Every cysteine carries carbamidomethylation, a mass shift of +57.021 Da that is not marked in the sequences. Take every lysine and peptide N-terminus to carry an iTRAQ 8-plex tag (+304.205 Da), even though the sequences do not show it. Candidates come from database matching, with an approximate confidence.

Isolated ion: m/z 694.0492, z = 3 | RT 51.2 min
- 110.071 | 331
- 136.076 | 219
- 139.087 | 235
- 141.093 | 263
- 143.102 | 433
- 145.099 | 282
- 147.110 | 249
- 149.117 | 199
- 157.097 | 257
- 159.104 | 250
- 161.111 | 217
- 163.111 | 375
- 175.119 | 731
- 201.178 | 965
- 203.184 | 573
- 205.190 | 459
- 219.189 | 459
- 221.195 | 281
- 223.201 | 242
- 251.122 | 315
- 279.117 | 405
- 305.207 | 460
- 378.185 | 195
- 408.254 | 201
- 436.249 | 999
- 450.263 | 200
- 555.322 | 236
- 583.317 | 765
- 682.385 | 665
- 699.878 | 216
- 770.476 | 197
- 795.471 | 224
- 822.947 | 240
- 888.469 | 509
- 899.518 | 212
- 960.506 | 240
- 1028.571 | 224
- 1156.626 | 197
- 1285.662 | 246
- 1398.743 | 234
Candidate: MFVLEQEEYKR
Confidence: secure
PTMs: only the fixed ones; Error: -1.3 ppm; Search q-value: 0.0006; Neutral mass: 2079.126 Da; Cleavage: one end was not made by the enzyme; Order not shown by the fragments: Y9-K10
Identified fragments:
- 436.249: b1
- 583.317: b2
- 175.119: y1
- 682.385: b3
- 1285.662: y7
- 822.947: y10^2
- 555.322: a2
- 1398.743: y8
- 1028.571: y5
- 795.471: b4
- 136.076: imm(Y)
- 699.878: y8^2
- 899.518: y4
- 408.254: a1
- 450.263: y4^2
- 1156.626: y6
- 770.476: y3

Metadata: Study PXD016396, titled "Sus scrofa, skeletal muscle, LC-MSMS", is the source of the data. Species: Sus scrofa domesticus. Muscle lysed in SDS/urea buffer with PMSF, reduced with TCEP, alkylated with iodoacetamide, trypsin digested, iTRAQ 8-plex labelled, pooled and fractionated; nano-LC-MS/MS on an Orbitrap instrument. For digestion, trypsin was used. Run on Orbitrap Fusion, fragmented with HCD.